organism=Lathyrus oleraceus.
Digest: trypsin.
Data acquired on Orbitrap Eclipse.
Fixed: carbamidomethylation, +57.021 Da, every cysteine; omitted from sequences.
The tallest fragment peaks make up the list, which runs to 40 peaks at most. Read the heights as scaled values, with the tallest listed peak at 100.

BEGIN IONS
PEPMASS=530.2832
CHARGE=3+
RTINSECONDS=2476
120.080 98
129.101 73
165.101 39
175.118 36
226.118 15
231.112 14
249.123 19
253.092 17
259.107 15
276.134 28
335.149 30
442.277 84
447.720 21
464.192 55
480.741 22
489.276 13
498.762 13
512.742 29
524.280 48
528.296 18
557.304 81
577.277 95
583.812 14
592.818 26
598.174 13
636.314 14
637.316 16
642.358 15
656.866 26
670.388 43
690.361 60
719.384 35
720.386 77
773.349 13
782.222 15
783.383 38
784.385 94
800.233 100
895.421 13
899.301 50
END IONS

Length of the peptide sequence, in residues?
A total of 14 residues.

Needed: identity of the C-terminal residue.
Residue: arginine (R).

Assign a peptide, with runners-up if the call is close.
EFKEAADKLDGPLR
Probability: 0.99
Could also be: n/a

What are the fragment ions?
{"120.080": "Imm-F", "175.118": "y1", "249.123": "a2", "259.107": "b2-H2O", "442.277": "y4", "524.280": "prec-H2O+++", "528.296": "y10++", "557.304": "y5", "583.812": "y11-H2O++", "592.818": "y11++", "656.866": "y12++", "670.388": "y6", "773.349": "b7-H2O"}

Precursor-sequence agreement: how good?
A theoretical m/z of 530.2825 puts the error at +1.3 ppm.

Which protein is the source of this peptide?
magnesium-protoporphyrin IX monomethyl ester (oxidative) cyclase (KIW84_032779, A0A9D4XUV2, Pisum sativum), residues 111 to 124.

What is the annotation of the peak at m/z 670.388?
The peak at m/z 670.388 is y6: the last 6 residues (LDGPLR), charge 1+.

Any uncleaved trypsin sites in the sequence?
It contains 2, located after K3 and K8.